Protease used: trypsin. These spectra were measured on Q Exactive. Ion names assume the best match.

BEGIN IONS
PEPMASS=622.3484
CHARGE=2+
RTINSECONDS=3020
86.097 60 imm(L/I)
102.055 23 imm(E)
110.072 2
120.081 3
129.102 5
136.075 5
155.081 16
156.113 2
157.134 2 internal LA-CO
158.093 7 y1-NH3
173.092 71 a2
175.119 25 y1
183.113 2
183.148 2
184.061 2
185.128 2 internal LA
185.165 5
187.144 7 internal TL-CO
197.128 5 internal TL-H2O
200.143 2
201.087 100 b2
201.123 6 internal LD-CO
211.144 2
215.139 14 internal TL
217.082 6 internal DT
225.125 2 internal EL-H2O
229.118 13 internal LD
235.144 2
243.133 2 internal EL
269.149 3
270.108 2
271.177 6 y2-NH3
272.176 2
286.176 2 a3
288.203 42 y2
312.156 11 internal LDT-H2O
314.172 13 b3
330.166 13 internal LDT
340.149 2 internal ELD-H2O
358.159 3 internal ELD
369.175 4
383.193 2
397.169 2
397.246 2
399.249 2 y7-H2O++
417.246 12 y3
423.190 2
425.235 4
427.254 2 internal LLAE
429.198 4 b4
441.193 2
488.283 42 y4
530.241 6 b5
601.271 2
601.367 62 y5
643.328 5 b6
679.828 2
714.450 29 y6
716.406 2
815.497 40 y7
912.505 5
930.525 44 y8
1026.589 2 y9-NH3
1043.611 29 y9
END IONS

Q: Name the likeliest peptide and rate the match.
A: AELDTLLAEIR
Probability: 99%

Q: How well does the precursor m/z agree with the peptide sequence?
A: Error +0.2 ppm vs. calculated m/z 622.3483.